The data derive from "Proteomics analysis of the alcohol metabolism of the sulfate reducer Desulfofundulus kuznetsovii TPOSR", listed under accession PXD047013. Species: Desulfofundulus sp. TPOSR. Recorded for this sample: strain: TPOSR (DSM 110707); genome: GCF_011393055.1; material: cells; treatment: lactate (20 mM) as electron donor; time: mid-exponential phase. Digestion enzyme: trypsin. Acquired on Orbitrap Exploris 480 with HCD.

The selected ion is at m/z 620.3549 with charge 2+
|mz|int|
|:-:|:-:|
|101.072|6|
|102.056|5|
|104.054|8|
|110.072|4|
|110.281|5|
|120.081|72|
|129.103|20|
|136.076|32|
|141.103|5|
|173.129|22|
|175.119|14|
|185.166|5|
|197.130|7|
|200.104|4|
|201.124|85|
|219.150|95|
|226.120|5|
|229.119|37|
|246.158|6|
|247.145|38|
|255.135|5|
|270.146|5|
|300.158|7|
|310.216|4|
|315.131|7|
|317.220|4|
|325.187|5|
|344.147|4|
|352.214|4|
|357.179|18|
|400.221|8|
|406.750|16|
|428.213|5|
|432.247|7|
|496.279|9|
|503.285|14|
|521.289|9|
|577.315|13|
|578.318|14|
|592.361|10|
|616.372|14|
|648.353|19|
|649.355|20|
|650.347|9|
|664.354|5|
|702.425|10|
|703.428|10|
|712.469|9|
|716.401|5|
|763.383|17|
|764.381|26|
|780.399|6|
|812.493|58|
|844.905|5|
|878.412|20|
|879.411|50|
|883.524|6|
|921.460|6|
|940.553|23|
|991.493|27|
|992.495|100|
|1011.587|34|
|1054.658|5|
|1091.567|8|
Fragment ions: y1-H2O (129.103), AGA internal (200.104), a2 (201.124), GAP internal (226.120), b2 (229.119), b3 (300.158), PVI internal (310.216), y3 (317.220), GAPV internal (325.187), b4 (357.179), a5 (400.221), y8 2+ (406.750), b5 (428.213), y4 (432.247), PVIAD internal (496.279), y5 (503.285), y6 (616.372), y8 (812.493), y9 (883.524), y10 (940.553), y11 (1011.587)
Sequences that fit: {"DIAGAPVIADLGK": 0.99}
Precursor mass error: +6.6 ppm
Matched intensity: 34%
Protein: DNA segregation ATPase FtsK/SpoIIIE, S-DNA-T family (SAMN02745219_00374, A0A1M6BB59)
Neutral mass: 1238.695 Da
Residues the ladder does not order: D1-I2, P6-V7, L11-K13